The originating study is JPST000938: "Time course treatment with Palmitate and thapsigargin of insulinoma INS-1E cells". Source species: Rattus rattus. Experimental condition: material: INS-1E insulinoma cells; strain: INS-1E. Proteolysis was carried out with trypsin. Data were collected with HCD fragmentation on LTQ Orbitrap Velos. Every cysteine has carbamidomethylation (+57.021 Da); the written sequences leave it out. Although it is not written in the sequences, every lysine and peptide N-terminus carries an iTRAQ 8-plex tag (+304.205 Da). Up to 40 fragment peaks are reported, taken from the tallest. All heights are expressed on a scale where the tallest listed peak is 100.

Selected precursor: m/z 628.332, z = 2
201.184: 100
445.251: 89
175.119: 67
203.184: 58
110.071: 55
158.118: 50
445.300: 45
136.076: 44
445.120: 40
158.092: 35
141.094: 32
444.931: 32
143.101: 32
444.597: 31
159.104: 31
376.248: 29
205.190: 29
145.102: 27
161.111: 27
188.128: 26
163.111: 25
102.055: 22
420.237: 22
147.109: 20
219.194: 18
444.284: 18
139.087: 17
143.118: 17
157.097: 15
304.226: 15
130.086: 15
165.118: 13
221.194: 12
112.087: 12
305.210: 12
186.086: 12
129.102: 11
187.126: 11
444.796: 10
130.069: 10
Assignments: immonium E (102.055), immonium R-NH3 (112.087), immonium Y (136.076), y1-NH3 (158.092), y1 (175.119), whole tag (305.210), b1 (376.248)
Sequence: ANEEYGLR (90%)
Elemental formula: C47[13C]7H86N15[15N]O18; Calculated monoisotopic mass: 1254.6511 Da; Matched intensity: 19%; Bonds covered: 2 of 7; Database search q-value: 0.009; Neutral mass: 1254.649 Da; Order not fixed by the main ion series: N2-L7